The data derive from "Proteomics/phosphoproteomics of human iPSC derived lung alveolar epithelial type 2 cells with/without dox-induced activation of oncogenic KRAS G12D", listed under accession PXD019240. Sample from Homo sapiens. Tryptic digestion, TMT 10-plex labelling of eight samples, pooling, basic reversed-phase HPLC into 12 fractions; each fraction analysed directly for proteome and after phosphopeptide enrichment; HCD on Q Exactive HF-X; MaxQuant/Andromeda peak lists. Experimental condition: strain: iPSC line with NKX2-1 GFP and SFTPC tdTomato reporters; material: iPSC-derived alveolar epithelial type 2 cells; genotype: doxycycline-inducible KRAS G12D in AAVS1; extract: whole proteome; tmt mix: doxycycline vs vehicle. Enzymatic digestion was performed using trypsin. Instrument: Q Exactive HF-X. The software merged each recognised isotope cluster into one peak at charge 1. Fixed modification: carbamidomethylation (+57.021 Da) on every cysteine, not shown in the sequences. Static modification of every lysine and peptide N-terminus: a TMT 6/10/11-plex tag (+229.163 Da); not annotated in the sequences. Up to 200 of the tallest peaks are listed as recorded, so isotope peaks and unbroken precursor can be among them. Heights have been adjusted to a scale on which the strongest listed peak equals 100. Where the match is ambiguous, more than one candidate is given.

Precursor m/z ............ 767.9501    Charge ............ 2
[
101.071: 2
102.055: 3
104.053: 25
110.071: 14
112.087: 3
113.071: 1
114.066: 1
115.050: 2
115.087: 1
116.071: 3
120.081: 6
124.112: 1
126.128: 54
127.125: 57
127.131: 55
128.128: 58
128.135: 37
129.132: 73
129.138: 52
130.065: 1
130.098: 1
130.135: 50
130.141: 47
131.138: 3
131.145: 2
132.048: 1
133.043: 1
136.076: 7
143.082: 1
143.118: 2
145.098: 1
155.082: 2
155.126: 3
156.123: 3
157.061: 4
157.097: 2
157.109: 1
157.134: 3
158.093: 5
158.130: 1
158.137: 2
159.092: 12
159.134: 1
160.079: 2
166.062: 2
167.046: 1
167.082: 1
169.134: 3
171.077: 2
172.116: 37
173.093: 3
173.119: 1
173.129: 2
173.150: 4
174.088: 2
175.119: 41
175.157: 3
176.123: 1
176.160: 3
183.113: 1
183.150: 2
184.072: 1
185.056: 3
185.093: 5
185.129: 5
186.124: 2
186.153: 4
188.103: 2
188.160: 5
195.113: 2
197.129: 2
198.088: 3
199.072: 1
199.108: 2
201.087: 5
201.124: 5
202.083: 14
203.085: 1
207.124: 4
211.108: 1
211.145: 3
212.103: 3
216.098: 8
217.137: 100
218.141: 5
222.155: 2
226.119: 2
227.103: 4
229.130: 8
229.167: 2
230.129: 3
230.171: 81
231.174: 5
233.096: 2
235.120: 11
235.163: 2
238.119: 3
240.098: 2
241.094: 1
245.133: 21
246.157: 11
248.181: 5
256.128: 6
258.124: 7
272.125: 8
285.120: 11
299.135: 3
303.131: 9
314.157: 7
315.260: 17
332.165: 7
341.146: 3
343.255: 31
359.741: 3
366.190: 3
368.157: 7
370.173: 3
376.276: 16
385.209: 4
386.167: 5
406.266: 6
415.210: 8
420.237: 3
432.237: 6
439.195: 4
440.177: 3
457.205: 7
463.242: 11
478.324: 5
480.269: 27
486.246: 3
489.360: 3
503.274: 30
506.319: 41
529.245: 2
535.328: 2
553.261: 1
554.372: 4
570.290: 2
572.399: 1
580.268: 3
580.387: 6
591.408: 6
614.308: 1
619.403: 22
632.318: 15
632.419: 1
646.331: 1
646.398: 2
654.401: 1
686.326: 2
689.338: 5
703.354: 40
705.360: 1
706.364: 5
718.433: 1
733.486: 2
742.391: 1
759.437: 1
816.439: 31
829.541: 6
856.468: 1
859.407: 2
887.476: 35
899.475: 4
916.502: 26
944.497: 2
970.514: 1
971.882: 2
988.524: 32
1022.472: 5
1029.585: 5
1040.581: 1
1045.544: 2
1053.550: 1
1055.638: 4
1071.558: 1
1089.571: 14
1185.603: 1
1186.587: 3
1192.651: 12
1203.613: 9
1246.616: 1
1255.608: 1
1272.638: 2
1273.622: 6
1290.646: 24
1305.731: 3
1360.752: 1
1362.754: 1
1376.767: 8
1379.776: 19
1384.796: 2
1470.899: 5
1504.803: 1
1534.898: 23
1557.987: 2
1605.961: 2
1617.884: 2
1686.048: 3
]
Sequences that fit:
  IYIPLPEPHAR (high, 99%)
PTMs: only the fixed ones; Molecular formula: C70[13C]4H116N17[15N]O17; Monoisotopic mass: 1533.8870 Da; Intensity explained: 51%; Cleavages seen: 7 of 10; Source protein: Vacuolar protein sorting-associated protein 4B (VPS4B, O75351); Location: 296-306; Taxon: Homo sapiens; Neutral mass: 1533.886 Da
Peaks accounted for: 175.119 (y1+), 246.157 (y2+), 480.269 (y4+), 706.364 (y6+), 916.502 (y8+), 1029.585 (y9+), 1192.651 (y10+), 343.255 (b1+), 506.319 (b2+), 619.403 (b3+), 829.541 (b5+), 1055.638 (b7+), 157.109 (y1-H2O+), 158.093 (y1-NH3+), 229.130 (y2-NH3+), 366.190 (y3-NH3+), 463.242 (y4-NH3+), 689.338 (y6-NH3+), 899.475 (y8-NH3+), 315.260 (a1+), 478.324 (a2+), 591.408 (a3+), 759.437 (precursor-NH3++), 1534.898 (precursor+), 102.055 (Imm-E), 110.071 (Imm-H), 112.087 (Imm-R-NH3), 136.076 (Imm-Y), 230.171 (tag ion), 126.128 (reporter), 127.125 (reporter), 127.131 (reporter), 128.128 (reporter), 128.135 (reporter), 129.132 (reporter), 129.138 (reporter), 130.135 (reporter), 130.141 (reporter), 131.138 (reporter), 131.145 (reporter), 176.123 (y1+ iso1), 231.174 (tag ion iso1)